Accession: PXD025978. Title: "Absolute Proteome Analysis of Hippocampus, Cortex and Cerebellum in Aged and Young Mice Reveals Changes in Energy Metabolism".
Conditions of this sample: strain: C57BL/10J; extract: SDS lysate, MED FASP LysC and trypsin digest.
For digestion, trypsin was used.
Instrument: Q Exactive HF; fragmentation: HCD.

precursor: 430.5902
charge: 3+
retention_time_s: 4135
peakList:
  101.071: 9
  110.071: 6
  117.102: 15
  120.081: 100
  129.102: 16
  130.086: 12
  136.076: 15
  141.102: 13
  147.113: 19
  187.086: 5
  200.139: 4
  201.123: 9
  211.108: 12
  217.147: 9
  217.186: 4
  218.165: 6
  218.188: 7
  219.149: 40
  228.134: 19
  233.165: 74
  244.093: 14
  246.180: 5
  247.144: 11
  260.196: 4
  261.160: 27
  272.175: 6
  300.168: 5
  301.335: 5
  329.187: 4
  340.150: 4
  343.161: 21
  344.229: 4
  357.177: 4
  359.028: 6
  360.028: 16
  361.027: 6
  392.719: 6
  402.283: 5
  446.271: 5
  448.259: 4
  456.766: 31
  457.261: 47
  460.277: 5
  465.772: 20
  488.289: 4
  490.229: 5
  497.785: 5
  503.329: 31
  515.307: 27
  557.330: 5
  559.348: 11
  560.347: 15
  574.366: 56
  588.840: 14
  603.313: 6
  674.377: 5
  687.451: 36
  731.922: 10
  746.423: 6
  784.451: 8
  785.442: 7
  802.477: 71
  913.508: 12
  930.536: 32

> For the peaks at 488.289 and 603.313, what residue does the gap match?
The difference is 115.024, which corresponds to aspartate (D), residue mass 115.027.

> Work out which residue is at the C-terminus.
Lysine (K).

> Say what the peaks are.
147.113 is y1, 246.180 is y2, 402.283 is y3, 503.329 is y4, 574.366 is y5, 687.451 is y6, 344.229 is y6²⁺, 802.477 is y7, 930.536 is y8, 465.772 is y8²⁺, 515.307 is y9²⁺, 588.840 is y10²⁺, 261.160 is b2, 488.289 is b4, 603.313 is b5, 129.102 is y1-H2O, 130.086 is y1-NH3, 913.508 is y8-NH3, 456.766 is y8-H2O²⁺, 457.261 is y8-NH3²⁺, 233.165 is a2, 200.139 is VQ-CO internal, 219.149 is FV-CO internal, 228.134 is VQ internal, 244.093 is QD internal, 247.144 is FV internal, 343.161 is VQD internal, 357.177 is QDL internal, 490.229 is FVQD internal, 101.071 is immonium Q, 120.081 is immonium F

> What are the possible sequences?
LFVQDLATRVK
Posterior probability: 99%

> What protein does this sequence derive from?
Kinesin-1 heavy chain (Kif5b, Q61768), residues 802 to 812.

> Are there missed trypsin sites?
1 left uncut: after R9.

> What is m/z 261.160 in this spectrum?
The peak at m/z 261.160 is assigned to b2, which represents the first 2 residues (LF), charge 1+.